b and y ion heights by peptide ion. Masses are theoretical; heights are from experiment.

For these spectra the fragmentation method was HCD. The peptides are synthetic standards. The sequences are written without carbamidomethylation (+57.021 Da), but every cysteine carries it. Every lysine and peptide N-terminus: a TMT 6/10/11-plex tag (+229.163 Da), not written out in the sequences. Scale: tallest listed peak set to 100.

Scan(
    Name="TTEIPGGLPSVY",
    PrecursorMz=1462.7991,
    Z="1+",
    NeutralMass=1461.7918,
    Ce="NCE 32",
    masses=[281.150, 331.218, 432.266, 465.234, 561.308, 578.318, 674.392, 771.445, 789.414, 828.466, 885.488, 902.498, 998.572, 1182.657, 1281.725],
    heights=[2, 5, 5, 18, 100, 1, 96, 5, 23, 7, 42, 2, 49, 7, 5],
    label=["y2", "b1", "b2", "y4", "b3", "y5", "b4", "b5", "y8", "b6", "b7", "y9", "b8", "b10", "b11"]
)

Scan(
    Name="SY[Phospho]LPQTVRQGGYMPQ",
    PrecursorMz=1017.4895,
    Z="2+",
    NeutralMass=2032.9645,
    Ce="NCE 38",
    masses=[147.076, 244.129, 317.202, 375.170, 560.232, 627.826, 673.316, 748.877, 830.408, 895.929, 898.427, 936.436, 1035.504, 1136.552, 1361.663, 1474.747],
    heights=[19, 100, 31, 12, 31, 6, 57, 11, 39, 44, 15, 14, 9, 8, 26, 6],
    label=["y1", "y2", "b1", "y3", "b2", "b8 2+", "b3", "b11 2+", "b12 2+", "b13 2+", "b5", "y8", "y9", "y10", "y12", "y13"]
)

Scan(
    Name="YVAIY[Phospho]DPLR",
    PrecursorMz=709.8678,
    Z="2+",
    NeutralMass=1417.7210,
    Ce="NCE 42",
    masses=[175.119, 288.203, 385.256, 393.234, 492.302, 563.339, 676.423, 919.453, 927.434, 1026.502, 1034.480],
    heights=[42, 3, 100, 32, 22, 24, 11, 2, 3, 2, 10],
    label=["y1", "y2", "y3", "b1", "b2", "b3", "b4", "b5", "y7", "y8", "b6"]
)

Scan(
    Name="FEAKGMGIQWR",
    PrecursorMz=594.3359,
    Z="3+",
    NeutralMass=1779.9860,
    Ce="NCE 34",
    masses=[175.119, 361.198, 377.239, 467.792, 489.257, 496.302, 506.281, 561.823, 577.318, 590.333, 602.341, 602.845, 638.363, 646.875, 659.362, 702.885, 710.905, 803.944, 847.424],
    heights=[64, 9, 20, 18, 6, 17, 26, 29, 8, 100, 3, 12, 49, 77, 12, 39, 93, 27, 13],
    label=["y1", "y2", "b1", "b4 2+", "y3", "b5 2+", "b2", "b6 2+", "b3", "b7 2+", "y4", "y8 2+", "y9 2+", "b8 2+", "y5", "y10 2+", "b9 2+", "b10 2+", "y7"]
)

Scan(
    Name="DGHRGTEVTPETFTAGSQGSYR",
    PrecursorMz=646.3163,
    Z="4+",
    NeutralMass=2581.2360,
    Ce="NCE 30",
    masses=[175.119, 305.651, 338.182, 345.197, 349.167, 394.874, 413.196, 425.214, 427.228, 463.720, 470.239, 482.236, 491.749, 503.921, 541.283, 586.627, 591.807, 610.294, 629.313, 640.333, 697.326, 704.855, 754.348, 755.378, 825.385, 828.913, 879.436, 926.433, 1073.501, 1182.606],
    heights=[20, 3, 4, 11, 4, 3, 3, 5, 1, 4, 4, 34, 9, 9, 14, 16, 74, 17, 2, 9, 22, 95, 83, 100, 38, 26, 8, 22, 3, 2],
    label=["y1", "y5 2+", "y2", "b1", "y6 2+", "b9 3+", "y8 2+", "y3", "b6 2+", "y9 2+", "b11 3+", "y4", "b7 2+", "b12 3+", "b8 2+", "b14 3+", "b9 2+", "y5", "b16 3+", "b10 2+", "y6", "b11 2+", "y7", "b12 2+", "y8", "b13 2+", "b14 2+", "y9", "y10", "b9"]
)

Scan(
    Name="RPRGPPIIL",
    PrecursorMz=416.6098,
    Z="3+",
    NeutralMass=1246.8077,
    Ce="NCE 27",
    masses=[132.102, 245.186, 348.727, 445.780, 502.322, 552.376, 558.864],
    heights=[12, 9, 2, 4, 100, 1, 34],
    label=["y1", "y2", "b4 2+", "b6 2+", "b7 2+", "y5", "b8 2+"]
)

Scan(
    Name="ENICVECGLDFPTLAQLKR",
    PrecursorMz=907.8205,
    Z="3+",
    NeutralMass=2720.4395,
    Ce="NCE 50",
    masses=[175.119, 359.213, 473.256, 529.848, 532.377, 578.374, 586.340, 645.461, 746.370, 773.519, 844.557, 845.439, 957.641, 974.481, 1058.688, 1134.512, 1155.741, 1191.534, 1302.810, 1419.645],
    heights=[26, 49, 100, 1, 4, 2, 49, 4, 58, 2, 5, 14, 2, 12, 3, 2, 7, 2, 4, 2],
    label=["y1", "b1", "b2", "y7 2+", "y2", "y8 2+", "b3", "y3", "b4", "y4", "y5", "b5", "y6", "b6", "y7", "b7", "y8", "b8", "y9", "b10"]
)

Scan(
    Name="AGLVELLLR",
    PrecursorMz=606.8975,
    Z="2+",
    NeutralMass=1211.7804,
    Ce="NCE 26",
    masses=[175.119, 288.203, 301.207, 358.229, 401.287, 471.313, 514.371, 570.381, 643.414, 699.424, 742.482, 812.508, 855.566, 912.588, 925.592, 1038.676],
    heights=[100, 6, 34, 6, 3, 19, 87, 15, 12, 88, 14, 29, 4, 23, 44, 39],
    label=["y1", "y2", "b1", "b2", "y3", "b3", "y4", "b4", "y5", "b5", "y6", "b6", "y7", "y8", "b7", "b8"]
)

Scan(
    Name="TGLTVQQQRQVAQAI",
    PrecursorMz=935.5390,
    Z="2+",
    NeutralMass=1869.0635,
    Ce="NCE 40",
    masses=[132.102, 331.218, 388.239, 501.323, 602.371, 621.362, 685.381, 701.440, 734.925, 770.444, 785.463, 829.498, 834.473, 913.521, 957.557, 1041.580, 1085.615, 1169.639, 1268.707, 1369.755, 1539.860],
    heights=[9, 48, 75, 85, 100, 33, 28, 89, 28, 35, 17, 94, 42, 18, 36, 21, 16, 25, 22, 23, 15],
    label=["y1", "b1", "b2", "b3", "b4", "b9 2+", "y12 2+", "b5", "b11 2+", "b12 2+", "y7", "b6", "b13 2+", "y8", "b7", "y9", "b8", "y10", "y11", "y12", "y14"]
)